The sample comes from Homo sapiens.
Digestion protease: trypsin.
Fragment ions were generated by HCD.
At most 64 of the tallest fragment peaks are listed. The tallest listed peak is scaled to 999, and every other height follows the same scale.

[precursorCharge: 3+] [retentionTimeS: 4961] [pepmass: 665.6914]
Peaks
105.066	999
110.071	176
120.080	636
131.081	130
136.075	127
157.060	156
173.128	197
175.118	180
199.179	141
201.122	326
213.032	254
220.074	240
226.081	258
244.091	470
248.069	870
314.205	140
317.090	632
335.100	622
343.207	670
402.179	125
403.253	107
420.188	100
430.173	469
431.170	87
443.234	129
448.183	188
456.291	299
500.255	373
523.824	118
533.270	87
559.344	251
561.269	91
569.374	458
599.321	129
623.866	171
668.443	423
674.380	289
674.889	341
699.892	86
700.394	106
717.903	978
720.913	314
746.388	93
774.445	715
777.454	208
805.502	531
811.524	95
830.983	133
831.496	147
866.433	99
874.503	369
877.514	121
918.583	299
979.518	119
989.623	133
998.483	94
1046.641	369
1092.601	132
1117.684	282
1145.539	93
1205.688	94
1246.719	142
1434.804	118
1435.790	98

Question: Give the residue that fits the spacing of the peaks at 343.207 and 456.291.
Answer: The residue matching the gap of 113.084 is leucine or isoleucine (L/I), residue mass 113.084.

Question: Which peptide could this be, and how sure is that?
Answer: SC[Carbamidomethyl]SLLSTEAGALHVLLPAR (99%)

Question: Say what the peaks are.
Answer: 110.071 is imm. H, 173.128 is internal SL-CO, 175.118 is y1, 201.122 is internal SL, 220.074 is a2, 248.069 is b2, 314.205 is internal SLL, 317.090 is b3-H2O, 335.100 is b3, 343.207 is y3, 403.253 is y7 2+, 420.188 is a4, 430.173 is b4-H2O, 448.183 is b4, 456.291 is y4, 523.824 is y10 2+, 533.270 is a5, 559.344 is y11 2+, 561.269 is b5, 569.374 is y5, 623.866 is y12 2+, 668.443 is y6, 674.380 is y13 2+, 717.903 is y14 2+, 774.445 is y15 2+, 805.502 is y7, 830.983 is y16 2+, 874.503 is y17 2+, 918.583 is y8, 989.623 is y9, 1046.641 is y10, 1117.684 is y11, 1246.719 is y12, 1434.804 is y14

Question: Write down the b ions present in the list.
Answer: b2, b3, b4 and b5.

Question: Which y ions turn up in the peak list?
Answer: y1, y3, y4, y5, y6, y7, y8, y9, y10, y11, y12, y13, y14, y15, y16 and y17.

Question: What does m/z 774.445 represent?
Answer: The annotation at m/z 774.445 is y15 2+, which stands for the last 15 residues (LSTEAGALHVLLPAR), charge 2+.

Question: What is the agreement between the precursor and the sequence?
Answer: Theoretical m/z 665.6946; mass error -4.8 ppm.